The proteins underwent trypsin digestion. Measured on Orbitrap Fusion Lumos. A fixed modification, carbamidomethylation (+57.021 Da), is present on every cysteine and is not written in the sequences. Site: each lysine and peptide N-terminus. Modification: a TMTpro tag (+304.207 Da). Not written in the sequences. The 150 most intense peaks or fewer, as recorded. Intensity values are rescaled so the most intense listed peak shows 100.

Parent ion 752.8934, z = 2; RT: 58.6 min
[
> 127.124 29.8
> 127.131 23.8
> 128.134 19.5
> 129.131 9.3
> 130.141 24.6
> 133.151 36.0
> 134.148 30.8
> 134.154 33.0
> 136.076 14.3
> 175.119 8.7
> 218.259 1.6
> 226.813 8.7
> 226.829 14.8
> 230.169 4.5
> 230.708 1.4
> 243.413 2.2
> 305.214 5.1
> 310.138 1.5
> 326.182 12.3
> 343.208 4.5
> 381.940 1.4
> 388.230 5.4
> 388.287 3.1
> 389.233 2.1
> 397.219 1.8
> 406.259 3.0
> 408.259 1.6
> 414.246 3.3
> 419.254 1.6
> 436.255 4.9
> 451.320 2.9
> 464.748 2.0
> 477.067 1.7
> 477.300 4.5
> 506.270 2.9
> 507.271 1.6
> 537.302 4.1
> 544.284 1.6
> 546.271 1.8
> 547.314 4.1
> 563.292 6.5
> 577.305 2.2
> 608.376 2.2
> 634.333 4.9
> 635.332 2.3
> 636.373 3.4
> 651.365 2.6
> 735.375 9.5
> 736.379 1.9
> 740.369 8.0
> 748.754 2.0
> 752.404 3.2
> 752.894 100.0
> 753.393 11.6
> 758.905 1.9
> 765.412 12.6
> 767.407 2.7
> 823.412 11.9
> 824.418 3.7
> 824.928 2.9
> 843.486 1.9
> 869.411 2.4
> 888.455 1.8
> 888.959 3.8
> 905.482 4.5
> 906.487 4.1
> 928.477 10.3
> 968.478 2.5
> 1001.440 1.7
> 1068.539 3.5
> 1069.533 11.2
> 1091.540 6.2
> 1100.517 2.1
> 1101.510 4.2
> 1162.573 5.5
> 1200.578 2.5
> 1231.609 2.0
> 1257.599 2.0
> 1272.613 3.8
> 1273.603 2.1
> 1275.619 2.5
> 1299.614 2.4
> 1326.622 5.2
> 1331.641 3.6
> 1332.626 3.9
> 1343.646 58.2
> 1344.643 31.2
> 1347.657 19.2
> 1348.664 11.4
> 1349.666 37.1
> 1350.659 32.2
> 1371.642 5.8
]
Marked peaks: 175.119 (y1), 343.208 (y3), 414.246 (y4), 577.305 (y5), 740.369 (y6), 869.411 (y7), 968.478 (y8), 1069.533 (y9), 436.255 (b1), 537.302 (b2), 636.373 (b3), 765.412 (b4), 928.477 (b5), 1091.540 (b6), 1162.573 (b7), 326.182 (y3-NH3), 397.219 (y4-NH3), 408.259 (a1), 608.376 (a3), 752.894 (precursor++), 136.076 (imm(Y)), 305.214 (tag ion), 127.124 (reporter), 127.131 (reporter), 128.134 (reporter), 129.131 (reporter), 130.141 (reporter), 133.151 (reporter), 134.148 (reporter), 134.154 (reporter), 753.393 (precursor++ isotope)
Candidate: MTVEYYAPAR
Reliability: secure
Elemental formula: C62[13C]7H106N14[15N]2O19S
Theoretical neutral mass: 1503.7716 Da
Precursor error: +0.4 ppm
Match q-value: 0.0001
Observed mass: 1503.772 Da
Order taken from the database: P8-A9